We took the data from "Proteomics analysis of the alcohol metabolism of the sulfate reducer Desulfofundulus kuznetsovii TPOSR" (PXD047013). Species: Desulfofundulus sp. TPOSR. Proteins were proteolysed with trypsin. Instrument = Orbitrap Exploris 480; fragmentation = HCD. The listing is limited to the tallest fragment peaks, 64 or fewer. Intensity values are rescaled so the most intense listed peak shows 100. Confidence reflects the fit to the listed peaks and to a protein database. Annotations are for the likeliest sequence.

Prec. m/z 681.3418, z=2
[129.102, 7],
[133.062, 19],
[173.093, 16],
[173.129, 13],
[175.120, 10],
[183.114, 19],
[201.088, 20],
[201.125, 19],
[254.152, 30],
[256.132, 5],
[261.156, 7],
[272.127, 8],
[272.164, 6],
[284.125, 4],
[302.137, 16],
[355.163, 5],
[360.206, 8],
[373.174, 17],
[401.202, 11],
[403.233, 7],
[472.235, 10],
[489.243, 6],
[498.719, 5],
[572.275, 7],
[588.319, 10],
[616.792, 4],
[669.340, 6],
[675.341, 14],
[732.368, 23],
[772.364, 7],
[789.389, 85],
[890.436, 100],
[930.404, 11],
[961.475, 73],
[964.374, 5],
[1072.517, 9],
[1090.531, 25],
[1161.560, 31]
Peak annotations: [(890.436, "y9"), (789.389, "y8"), (961.475, "y10"), (1161.560, "y12"), (254.152, "b3-18"), (1090.531, "y11"), (732.368, "y7"), (201.088, "internal AE"), (183.114, "b2-18"), (201.125, "b2"), (373.174, "internal TAEA"), (173.093, "internal TA"), (302.137, "internal TAE"), (675.341, "y6"), (173.129, "a2"), (401.202, "b4"), (175.120, "y1"), (588.319, "y5"), (472.235, "b5"), (1072.517, "y11-18"), (272.127, "internal AEA"), (360.206, "y3"), (572.275, "y12-18^2"), (772.364, "y8-17"), (489.243, "y4"), (272.164, "b3"), (284.125, "internal TAE-18")]
Match: VTAEATGGSVENAR, 0.99
Molecular formula: C54H92N18O23 | Bonds covered: 11 of 13 | From protein: TAXI family TRAP transporter solute-binding subunit (GFC01_12870, A0A6N7IT73) | Neutral mass: 1360.669 Da